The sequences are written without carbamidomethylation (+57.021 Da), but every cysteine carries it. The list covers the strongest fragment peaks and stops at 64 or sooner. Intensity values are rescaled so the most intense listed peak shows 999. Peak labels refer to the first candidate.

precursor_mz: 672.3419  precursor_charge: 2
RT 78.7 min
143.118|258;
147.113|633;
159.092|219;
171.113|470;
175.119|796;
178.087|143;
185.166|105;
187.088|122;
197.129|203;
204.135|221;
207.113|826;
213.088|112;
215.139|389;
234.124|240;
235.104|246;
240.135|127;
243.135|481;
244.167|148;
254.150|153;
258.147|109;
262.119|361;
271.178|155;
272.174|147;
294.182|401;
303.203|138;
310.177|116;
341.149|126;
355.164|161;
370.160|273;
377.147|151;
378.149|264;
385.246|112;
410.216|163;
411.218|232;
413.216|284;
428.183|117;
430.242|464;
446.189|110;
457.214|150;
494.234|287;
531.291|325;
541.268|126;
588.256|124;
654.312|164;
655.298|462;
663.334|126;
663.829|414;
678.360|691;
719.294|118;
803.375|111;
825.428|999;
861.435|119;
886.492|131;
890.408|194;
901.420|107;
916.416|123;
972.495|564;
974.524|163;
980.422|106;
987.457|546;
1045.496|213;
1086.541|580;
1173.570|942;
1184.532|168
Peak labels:
143.118: a1
171.113: b1
175.119: y1
234.124: int NF-CO
240.135: b2-H2O
258.147: b2
262.119: int NF
355.164: b3-NH3
413.216: y7 2+
430.242: y4
531.291: y5
663.334: precursor-H2O 2+
663.829: precursor-NH3 2+
678.360: y6
825.428: y7
972.495: y8
1086.541: y9
1173.570: y10
Candidates, best first:
#1 [+42.0106]-KSNFFFTPGTR, 0.90
Modified residues: acetylation on the N-terminus
Molecular formula: C63H90N16O17
Monoisotopic mass: 1342.6670 Da
Mass error: +1.7 ppm
Share of listed intensity explained: 44%
Cleavages seen: 8 of 10
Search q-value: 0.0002
Order taken from the database: P8-T10

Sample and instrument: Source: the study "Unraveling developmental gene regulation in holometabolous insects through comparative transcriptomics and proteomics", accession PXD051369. Organism: Bombyx mori. Sample details: material: whole animal; time: pupa, day 3 post-pupation; stage: pupa. Proteins were digested with trypsin. Spectra were recorded on Orbitrap Exploris 480 using HCD fragmentation.